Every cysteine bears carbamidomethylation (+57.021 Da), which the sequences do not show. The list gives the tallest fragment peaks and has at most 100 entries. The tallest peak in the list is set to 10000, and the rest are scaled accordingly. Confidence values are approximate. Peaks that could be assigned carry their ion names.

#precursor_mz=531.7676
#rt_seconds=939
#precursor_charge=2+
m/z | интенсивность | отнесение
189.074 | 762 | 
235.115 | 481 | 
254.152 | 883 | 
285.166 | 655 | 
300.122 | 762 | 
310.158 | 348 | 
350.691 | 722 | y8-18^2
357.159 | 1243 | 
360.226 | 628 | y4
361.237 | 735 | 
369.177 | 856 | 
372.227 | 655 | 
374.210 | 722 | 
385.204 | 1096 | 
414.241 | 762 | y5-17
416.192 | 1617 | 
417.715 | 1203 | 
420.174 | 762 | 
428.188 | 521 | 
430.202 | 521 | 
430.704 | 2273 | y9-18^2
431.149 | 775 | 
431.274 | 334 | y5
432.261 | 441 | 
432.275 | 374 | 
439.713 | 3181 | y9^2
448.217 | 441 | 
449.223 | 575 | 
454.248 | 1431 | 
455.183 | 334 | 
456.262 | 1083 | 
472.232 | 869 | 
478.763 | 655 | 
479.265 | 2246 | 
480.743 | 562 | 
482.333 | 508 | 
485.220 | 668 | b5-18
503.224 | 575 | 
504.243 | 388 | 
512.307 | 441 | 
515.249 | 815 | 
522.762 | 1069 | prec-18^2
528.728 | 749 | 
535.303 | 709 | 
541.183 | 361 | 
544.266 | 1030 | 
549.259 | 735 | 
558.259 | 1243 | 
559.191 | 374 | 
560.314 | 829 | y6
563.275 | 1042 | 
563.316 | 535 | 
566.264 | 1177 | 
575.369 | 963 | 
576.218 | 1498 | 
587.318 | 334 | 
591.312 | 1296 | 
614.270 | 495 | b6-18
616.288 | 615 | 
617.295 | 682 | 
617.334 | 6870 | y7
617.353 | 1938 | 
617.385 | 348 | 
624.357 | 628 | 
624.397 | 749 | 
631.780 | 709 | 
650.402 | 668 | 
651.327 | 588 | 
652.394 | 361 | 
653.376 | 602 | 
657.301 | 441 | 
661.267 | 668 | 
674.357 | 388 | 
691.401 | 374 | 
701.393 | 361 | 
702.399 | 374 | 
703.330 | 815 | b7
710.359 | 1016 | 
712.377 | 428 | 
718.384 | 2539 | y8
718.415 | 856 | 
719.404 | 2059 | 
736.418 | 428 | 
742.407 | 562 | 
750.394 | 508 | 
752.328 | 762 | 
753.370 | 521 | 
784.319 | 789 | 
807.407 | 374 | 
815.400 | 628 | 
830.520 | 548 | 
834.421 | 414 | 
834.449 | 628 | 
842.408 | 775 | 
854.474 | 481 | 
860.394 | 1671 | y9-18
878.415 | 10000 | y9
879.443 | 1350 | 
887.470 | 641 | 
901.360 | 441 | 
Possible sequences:
1) ALCTGEAGVGK (very high)
PTMs: only the fixed ones
Elemental formula: C43H75N13O16S
Error: +2.9 ppm
Matched intensity: 34%
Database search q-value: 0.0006
Order not fixed by the main ion series: A1-L2, G8-K11

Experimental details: Origin (species): Arabidopsis thaliana. The study seeks proteins that interact with the kinase BSK1 in Arabidopsis. The proteins had been digested by trypsin. MS/MS on timsTOF Pro, fragmentation by CID.